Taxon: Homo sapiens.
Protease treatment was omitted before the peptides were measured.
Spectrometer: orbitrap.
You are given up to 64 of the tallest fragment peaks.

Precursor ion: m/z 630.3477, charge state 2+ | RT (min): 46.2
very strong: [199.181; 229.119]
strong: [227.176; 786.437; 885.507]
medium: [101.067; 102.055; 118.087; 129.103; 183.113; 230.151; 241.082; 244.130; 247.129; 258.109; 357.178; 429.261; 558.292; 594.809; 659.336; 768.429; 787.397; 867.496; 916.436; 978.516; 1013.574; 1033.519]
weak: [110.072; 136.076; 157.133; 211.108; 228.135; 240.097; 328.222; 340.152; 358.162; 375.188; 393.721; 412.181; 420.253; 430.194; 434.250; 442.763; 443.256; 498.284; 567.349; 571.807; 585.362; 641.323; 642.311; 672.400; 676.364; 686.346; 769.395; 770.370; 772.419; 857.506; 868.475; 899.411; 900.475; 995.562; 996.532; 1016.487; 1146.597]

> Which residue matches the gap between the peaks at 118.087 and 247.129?
The distance between the peaks is 129.042, which fits the residue mass of glutamate (E), 129.043.

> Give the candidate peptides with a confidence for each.
ILTKESNVQEV [99%]

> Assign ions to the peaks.
229.119,y2-H2O
199.181,a2
885.507,b8
786.437,b7
227.176,b2
357.178,y3-H2O
1033.519,y9
118.087,y1
258.109,int. QE
1013.574,b9
768.429,b7-H2O
867.496,b8-H2O
102.055,immonium E
230.151,int. TK
247.129,y2
996.532,b9-NH3
375.188,y3
240.097,int. QE-H2O
995.562,b9-H2O
228.135,int. VQ
430.194,int. ESNV
672.400,b6
393.721,b7++
498.284,b9-H2O++
358.162,y3-NH3
585.362,b5
443.256,b8++
1016.487,y9-NH3
857.506,a8
571.807,b10++
328.222,b3
434.250,b8-H2O++
1146.597,y10
868.475,b8-NH3
567.349,b5-H2O

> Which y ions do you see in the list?
y1, y2, y3, y9 and y10.